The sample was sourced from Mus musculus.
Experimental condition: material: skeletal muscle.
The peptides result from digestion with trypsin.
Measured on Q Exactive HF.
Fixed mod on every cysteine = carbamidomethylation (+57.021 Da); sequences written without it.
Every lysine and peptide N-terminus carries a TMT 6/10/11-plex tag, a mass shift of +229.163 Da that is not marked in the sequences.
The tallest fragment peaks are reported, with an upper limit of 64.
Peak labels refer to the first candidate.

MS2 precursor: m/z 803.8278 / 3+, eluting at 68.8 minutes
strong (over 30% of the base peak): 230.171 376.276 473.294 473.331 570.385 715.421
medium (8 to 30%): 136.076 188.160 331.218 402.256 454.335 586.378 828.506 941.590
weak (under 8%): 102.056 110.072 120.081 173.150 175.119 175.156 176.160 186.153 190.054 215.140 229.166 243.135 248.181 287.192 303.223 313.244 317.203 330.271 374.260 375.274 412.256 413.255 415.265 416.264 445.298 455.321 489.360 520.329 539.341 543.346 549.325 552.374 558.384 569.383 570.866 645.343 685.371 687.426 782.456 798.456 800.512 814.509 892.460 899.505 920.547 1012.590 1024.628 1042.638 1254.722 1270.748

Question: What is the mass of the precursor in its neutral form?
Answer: Neutral mass = 3 × (m/z − 1.00728) = 2408.462 Da.

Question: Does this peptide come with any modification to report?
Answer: No reportable modification.

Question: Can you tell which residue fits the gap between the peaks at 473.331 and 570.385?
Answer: A gap of 97.054 fits proline (P), residue mass 97.053.

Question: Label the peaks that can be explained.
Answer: 376.276: y1 +K, 473.331: y2 +P, 570.385: y3 +P, 782.456: y5 +PD, 331.218: b1 +T, 402.256: b2 +A, 473.294: b3 +A, 586.378: b4 +I, 715.421: b5 +E, 828.506: b6 +I, 941.590: b7 +I, 1042.638: b8 +T, 1270.748: b10 +LD, 814.509: b11^2+ +K, 920.547: b13^2+ +PD, 455.321: y2-18, 552.374: y3-18, 1024.628: b8-18, 303.223: a1, 374.260: a2, 445.298: a3, 558.384: a4, 687.426: a5, 800.512: a6, 215.140: internal IT, 243.135: internal IE, 685.371: internal DKPD, 102.056: Imm-E, 230.171: whole tag

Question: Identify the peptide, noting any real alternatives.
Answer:
1. TAAIEIITLDKPDPPK, very high

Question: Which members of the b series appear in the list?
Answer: b1, b2, b3, b4, b5, b6, b7, b8, b10, b11 and b13.

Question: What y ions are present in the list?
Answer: y1, y2, y3 and y5.